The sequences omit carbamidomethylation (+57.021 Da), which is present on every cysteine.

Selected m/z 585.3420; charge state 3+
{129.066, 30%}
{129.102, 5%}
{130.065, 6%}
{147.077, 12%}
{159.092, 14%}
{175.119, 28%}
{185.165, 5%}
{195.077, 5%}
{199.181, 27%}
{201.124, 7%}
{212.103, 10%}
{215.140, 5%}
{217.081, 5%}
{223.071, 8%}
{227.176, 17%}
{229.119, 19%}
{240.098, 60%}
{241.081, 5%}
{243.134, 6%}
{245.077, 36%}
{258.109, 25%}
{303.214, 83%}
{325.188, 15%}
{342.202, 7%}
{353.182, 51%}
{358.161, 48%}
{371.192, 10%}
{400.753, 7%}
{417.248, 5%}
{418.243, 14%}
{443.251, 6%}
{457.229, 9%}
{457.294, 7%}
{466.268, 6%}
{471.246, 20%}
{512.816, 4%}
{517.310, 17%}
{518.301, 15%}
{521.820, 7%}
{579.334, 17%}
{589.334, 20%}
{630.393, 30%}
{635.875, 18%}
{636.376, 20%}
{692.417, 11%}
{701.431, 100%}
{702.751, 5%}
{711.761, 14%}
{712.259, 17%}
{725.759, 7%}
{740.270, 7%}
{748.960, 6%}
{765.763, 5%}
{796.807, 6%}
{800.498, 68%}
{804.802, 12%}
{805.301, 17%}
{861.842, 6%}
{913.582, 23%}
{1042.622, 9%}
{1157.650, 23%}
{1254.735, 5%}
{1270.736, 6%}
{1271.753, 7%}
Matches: {"EQLLLDELVALVDKR": "99%"}
Modified residues: none | Formula: C78H136N20O25 | Mass error: +3.2 ppm | Explained intensity: 77% | Bond coverage: 13 of 14 | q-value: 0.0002 | Observed mass: 1753.004 Da | Order not fixed by the main ion series: E1-Q2
Ions assigned:
175.119	y1
303.214	y2
418.243	y3
517.310	y4
630.393	y5
701.431	y6
800.498	y7
400.753	y7(2+)
913.582	y8
457.294	y8(2+)
1042.622	y9
521.820	y9(2+)
1157.650	y10
579.334	y10(2+)
1270.736	y11
635.875	y11(2+)
692.417	y12(2+)
748.960	y13(2+)
258.109	b2
371.192	b3
512.816	y9-18(2+)
240.098	b2-18
241.081	b2-17
353.182	b3-18
466.268	b4-18
199.181	LL-28 internal
201.124	LD-28 internal
215.140	EL-28 internal
217.081	DE-28 internal
227.176	LL internal
229.119	LD internal
243.134	EL internal
245.077	DE internal
342.202	LLD internal
358.161	LDE internal
457.229	DELV internal
471.246	LLDE internal
636.376	y11(2+) iso1

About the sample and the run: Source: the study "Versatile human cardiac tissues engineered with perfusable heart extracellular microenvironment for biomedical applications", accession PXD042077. The analysed material came from Sus scrofa domesticus. Sample details: material: decellularized heart extracellular matrix hydrogel. The enzyme used for digestion was trypsin. These are HCD spectra acquired on Q Exactive HF.